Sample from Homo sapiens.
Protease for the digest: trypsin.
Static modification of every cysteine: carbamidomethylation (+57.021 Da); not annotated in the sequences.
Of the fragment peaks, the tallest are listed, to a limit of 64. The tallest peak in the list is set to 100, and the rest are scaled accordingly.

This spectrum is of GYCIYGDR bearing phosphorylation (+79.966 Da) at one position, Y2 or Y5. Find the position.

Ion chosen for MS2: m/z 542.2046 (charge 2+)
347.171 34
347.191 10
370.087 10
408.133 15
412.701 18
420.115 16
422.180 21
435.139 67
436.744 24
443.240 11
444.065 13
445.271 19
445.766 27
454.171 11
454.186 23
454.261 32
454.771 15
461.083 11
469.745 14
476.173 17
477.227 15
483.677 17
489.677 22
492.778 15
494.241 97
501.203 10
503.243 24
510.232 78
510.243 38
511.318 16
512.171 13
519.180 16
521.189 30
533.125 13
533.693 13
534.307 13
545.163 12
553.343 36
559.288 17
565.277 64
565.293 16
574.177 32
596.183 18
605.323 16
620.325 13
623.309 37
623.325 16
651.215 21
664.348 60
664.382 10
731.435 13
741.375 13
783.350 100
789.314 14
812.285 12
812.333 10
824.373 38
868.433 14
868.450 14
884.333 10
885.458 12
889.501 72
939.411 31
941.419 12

The evidence from y4 at 510.232, y5 at 623.309 and y6 at 783.350 fits Y2 and not Y5. So it is Y2: GY(+79.97)CIYGDR.

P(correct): 0.99
Annotation:
y6: 783.350
y4: 510.232
y5: 623.309
y3: 347.171
b4: 574.177
parent-NH3++: 533.693
b3: 461.083